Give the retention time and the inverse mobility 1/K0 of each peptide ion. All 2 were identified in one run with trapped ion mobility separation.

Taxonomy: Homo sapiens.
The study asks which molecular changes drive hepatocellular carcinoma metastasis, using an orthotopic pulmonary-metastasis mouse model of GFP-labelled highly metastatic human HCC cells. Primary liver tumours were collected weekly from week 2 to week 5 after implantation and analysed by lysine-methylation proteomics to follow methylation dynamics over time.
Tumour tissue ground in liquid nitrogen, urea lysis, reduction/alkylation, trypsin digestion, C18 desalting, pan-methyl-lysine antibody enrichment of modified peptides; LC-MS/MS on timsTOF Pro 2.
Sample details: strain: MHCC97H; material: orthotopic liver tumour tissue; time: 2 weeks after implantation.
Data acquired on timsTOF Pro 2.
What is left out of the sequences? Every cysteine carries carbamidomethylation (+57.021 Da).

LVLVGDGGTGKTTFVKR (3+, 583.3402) RT 26.9 min; 1/K0 = 0.925
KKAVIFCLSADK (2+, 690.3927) RT 24.8 min; 1/K0 = 0.975